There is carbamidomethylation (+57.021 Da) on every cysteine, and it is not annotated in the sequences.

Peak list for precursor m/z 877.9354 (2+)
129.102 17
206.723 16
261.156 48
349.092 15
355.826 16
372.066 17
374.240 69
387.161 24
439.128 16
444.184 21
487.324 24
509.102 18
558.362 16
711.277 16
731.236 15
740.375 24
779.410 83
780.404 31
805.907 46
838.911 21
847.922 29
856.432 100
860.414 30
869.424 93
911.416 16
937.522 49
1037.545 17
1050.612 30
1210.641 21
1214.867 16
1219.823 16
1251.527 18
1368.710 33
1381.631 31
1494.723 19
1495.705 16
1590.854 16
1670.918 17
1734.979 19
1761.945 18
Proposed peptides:
  [Carbamyl]-TNQGTCINQHAIINK [0.85]
  another sequence or form [0.15]
Molecular formula: C71H119N25O25S | Calculated mass: 1753.8530 Da | Explained intensity: 51% | Cleavages seen: 10 of 14 | Protein: DNA-directed RNA polymerase subunit beta (rpoB, Q3ZX01) | Taxon: Dehalococcoides mccartyi
Fragment annotation: {"y2 +NK": 261.156, "y3 +I": 374.240, "y4 +I": 487.324, "y5 +A": 558.362, "y8 +NQH": 937.522, "y9 +I": 1050.612, "y10 +C": 1210.641, "y12 +GT": 1368.710, "y14++ +NQ": 805.907, "b3 +[Carbamyl]-TNQ": 387.161, "b4 +G": 444.184, "b12": 1381.631, "b13 +I": 1494.723, "y1-H2O": 129.102, "y13-NH3++": 740.375, "b11-NH3": 1251.527, "p-NH3++": 869.424}

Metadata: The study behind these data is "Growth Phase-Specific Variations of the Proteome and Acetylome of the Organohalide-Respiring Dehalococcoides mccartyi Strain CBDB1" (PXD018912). Source organism: Dehalococcoides mccartyi CBDB1. Sample details: strain: CBDB1; material: cells; medium: carbonate-buffered synthetic medium with acetate, hydrogen and 1,2,3-trichlorobenzene. Proteins were proteolysed with trypsin.